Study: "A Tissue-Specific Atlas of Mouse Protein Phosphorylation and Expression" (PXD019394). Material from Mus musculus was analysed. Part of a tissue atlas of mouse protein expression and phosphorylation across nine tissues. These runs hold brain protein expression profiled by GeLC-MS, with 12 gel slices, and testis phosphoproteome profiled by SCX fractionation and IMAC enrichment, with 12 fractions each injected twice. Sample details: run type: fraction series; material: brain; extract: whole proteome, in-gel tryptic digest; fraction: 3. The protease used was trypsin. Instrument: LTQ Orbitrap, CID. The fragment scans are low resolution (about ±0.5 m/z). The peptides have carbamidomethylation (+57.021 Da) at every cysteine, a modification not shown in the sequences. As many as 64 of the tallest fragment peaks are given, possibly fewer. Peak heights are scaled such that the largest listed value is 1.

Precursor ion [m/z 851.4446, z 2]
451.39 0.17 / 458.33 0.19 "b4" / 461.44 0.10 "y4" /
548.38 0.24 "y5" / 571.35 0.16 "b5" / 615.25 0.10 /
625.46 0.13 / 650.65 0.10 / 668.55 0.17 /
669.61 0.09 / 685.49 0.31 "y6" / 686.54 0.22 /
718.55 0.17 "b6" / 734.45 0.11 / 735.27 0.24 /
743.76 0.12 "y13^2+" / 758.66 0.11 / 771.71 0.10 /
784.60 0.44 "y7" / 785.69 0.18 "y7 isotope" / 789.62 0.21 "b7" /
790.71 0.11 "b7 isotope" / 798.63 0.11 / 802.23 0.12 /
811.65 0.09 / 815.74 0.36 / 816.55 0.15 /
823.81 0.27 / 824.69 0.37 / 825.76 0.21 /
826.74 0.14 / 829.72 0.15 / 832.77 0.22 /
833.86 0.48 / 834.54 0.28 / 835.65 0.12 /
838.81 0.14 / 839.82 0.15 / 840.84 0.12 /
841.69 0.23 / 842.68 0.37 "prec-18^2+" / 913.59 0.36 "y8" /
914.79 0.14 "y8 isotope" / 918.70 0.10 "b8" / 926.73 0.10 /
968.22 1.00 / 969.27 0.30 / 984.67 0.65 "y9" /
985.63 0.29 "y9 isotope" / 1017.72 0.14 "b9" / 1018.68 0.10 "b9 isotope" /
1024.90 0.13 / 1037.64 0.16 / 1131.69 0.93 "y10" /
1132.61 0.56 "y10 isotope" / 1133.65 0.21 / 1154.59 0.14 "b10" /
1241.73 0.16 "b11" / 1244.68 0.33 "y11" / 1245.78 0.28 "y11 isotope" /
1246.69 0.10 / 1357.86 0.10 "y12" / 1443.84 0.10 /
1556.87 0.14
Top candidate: SEQILFAEVHSSNIK
Estimated confidence: 0.99
Modified residues: none
Precursor mass error: +0.8 ppm
Intensity explained: 48%
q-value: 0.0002
Protein's organism: Mus musculus